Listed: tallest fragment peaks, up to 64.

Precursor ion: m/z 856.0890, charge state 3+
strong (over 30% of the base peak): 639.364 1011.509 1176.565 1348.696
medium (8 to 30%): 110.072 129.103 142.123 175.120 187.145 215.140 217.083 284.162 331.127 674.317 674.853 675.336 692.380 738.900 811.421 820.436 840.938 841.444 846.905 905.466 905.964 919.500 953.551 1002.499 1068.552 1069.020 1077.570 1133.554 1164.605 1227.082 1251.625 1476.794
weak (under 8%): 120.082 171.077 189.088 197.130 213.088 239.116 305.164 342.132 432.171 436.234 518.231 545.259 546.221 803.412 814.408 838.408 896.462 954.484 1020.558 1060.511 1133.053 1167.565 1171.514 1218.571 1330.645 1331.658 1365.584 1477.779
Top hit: ITSENPDEGFKPSSGTVQE[+14.0157]LNFR - 0.85
Modifications: methylation on E19
Calculated monoisotopic mass: 2565.2347 Da
Error: +4.1 ppm
Bonds covered: 17 of 22
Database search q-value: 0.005
Order taken from the database: E4-N5, P6-D7, G9-F10, E19-L20, N21-F22
Peak annotations: 120.082: immonium F; 171.077: internal TS-H2O; 175.120: y1; 187.145: a2; 189.088: internal TS; 197.130: b2-H2O; 213.088: internal PD; 215.140: b2; 217.083: internal SE; 284.162: b3-H2O; 305.164: y2-NH3; 331.127: internal SEN; 342.132: internal PDE; 436.234: y3; 545.259: b5; 546.221: internal PDEGF; 674.317: internal PDEGFK; 674.853: y12++; 692.380: y5; 738.900: y13++; 803.412: y6-NH3; 820.436: y6; 840.938: y15++; 841.444: y15++ M+1; 896.462: y16-H2O++; 905.466: y16++; 905.964: y16++ M+1; 919.500: y7; 1002.499: y18-H2O++; 1011.509: y18++; 1020.558: y8; 1077.570: y9; 1133.053: y20++; 1133.554: y20++ M+1; 1164.605: y10; 1167.565: y21-H2O++; 1176.565: y21++; 1218.571: b11; 1227.082: y22++; 1251.625: y11; 1331.658: y12-NH3; 1348.696: y12; 1476.794: y13

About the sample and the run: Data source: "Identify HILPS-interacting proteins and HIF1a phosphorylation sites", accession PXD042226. The sample derives from Homo sapiens. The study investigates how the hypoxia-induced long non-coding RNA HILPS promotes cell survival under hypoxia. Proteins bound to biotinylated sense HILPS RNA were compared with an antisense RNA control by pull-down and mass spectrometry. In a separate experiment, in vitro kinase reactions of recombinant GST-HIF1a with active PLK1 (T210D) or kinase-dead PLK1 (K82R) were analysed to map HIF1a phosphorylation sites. Sample details: material: RNA pull-down eluate; treatment: bait: biotinylated sense HILPS RNA. Peptides were generated by digestion with trypsin. Instrument: Q Exactive (fragmentation by HCD).